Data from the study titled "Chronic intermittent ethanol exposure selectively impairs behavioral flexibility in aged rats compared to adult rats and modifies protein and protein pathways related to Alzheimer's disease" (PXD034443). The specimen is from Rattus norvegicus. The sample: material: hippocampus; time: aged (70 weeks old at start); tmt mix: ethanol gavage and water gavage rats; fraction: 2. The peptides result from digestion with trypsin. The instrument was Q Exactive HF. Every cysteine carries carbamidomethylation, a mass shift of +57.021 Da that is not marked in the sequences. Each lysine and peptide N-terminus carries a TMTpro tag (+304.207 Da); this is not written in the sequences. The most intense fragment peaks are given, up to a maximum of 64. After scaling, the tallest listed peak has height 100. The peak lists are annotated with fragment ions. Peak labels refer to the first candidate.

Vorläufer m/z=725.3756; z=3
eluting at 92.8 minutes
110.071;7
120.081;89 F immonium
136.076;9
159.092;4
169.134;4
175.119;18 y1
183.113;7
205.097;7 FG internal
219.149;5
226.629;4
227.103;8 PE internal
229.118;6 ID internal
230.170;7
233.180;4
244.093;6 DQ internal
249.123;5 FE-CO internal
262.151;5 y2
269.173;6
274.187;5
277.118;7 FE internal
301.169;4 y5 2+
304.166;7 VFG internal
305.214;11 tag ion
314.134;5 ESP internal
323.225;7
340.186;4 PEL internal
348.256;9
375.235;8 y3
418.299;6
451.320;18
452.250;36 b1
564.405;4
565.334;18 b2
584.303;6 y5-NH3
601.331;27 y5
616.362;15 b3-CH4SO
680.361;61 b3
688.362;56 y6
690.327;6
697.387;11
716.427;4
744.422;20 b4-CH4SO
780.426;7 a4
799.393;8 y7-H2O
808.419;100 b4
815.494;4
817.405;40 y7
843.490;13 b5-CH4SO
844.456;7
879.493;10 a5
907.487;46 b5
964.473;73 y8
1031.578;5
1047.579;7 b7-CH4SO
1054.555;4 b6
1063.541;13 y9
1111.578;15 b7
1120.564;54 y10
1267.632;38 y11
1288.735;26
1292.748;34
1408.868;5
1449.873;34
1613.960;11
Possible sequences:
#1 M[Oxidation]IDQVFGVFESPELSR: secure
Modified residues: oxidation on M1
Chemical formula: C91[13C]7H153N21[15N]2O30S
Theoretical neutral mass: 2173.1050 Da
Error: -0.0 ppm
Intensity explained: 77%
Cleavages seen: 14 of 15
Source protein: Centrosomal protein 170B (Cep170b, D4A1G8)
Location: 585-600
Precursor neutral mass: 2173.105 Da